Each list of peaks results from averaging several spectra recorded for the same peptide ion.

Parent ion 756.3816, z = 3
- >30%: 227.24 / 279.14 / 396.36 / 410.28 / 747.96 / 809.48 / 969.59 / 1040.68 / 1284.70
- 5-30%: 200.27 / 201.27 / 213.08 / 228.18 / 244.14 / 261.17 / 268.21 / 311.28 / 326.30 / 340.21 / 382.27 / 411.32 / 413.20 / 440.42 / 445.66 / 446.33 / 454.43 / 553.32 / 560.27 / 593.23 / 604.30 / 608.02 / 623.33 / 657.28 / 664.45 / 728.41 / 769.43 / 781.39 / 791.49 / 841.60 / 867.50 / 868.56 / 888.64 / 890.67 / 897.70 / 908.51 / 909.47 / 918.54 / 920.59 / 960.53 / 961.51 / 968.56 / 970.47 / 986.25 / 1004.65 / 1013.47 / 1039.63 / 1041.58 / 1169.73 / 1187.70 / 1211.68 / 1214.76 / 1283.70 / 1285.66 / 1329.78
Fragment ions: 261.17 y2-H2O+, 268.21 b3+, 279.14 y2+, 311.28 a4+, 382.27 a5+, 410.28 b5+, 411.32 b5+ M+1, 604.30 y5+, 791.49 b9-H2O+, 809.48 b9+, 908.51 b10+, 920.59 y18-H2O++, 960.53 y8+, 961.51 y8+ M+1, 986.25 b21-H2O++, 1187.70 y11+
Shortlist: {"APVAAPSQSVATGAVNEIHTSPY": 0.90}
Modifications: none; Share of listed intensity explained: 29%; Protein: Sulfite reductase [NADPH] flavoprotein alpha-component (cysJ, P38038); Residues: 209-231; Species: Escherichia coli; Order not shown by the fragments: A1-V3, P6-S9, A11-T12, G13-V15, N16-I18, H19-S21, P22-Y23

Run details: The specimen is from Escherichia coli. Precursors were fragmented using HCD. Fragment tolerance: 0.5 m/z.